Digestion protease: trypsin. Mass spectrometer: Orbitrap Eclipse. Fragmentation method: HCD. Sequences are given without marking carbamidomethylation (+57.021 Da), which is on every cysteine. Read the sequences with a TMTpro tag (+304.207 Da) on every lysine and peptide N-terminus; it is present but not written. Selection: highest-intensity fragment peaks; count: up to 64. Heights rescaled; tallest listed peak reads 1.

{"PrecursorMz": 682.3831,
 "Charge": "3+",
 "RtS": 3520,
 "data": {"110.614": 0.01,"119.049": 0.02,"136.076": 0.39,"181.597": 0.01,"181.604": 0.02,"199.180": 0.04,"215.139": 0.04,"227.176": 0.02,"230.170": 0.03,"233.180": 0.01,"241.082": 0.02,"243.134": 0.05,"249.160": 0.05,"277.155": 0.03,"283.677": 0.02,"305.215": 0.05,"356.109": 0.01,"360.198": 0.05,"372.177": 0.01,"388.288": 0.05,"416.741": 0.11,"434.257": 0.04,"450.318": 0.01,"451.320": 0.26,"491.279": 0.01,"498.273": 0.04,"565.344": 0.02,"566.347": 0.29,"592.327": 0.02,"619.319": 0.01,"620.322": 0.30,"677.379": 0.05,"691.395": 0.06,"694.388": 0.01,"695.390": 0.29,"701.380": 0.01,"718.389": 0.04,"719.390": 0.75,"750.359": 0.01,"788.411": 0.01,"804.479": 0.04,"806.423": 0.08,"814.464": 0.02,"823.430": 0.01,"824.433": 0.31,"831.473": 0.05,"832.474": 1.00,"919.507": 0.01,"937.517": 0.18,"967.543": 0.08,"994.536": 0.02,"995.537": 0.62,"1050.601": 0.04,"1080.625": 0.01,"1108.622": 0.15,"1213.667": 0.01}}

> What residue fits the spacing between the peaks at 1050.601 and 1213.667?
The residue matching the gap of 163.066 is tyrosine (Y), residue mass 163.063.

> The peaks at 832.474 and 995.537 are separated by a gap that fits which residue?
The gap amounts to 163.063; the matching residue is tyrosine (Y) at residue mass 163.063.

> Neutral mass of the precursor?
2044.127 Da, from (m/z − 1.00728) × 3.

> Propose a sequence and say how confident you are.
- EGEVLYIIEEDK, 99%

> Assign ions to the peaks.
451.320: y1; 566.347: y2; 283.677: y2(2+); 695.390: y3; 824.433: y4; 937.517: y5; 1050.601: y6; 1213.667: y7; 434.257: b1; 491.279: b2; 620.322: b3; 719.390: b4; 832.474: b5; 995.537: b6; 1108.622: b7; 677.379: y3-H2O; 806.423: y4-H2O; 919.507: y5-H2O; 701.380: b4-H2O; 814.464: b5-H2O; 592.327: a3; 691.395: a4; 804.479: a5; 967.543: a6; 1080.625: a7; 199.180: internal II-CO; 215.139: internal IE-CO; 227.176: internal II; 243.134: internal IE; 249.160: internal LY-CO; 277.155: internal LY; 372.177: internal IEE; 136.076: Imm-Y; 305.215: cleaved tag

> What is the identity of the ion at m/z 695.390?
m/z 695.390 is due to y3, that is, the last 3 residues (EDK), charge 1+.

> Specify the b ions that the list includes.
b1, b2, b3, b4, b5, b6 and b7.

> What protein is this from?
Formin-binding protein 1-like (Fnbp1l, Q8K012), residues 561 to 572.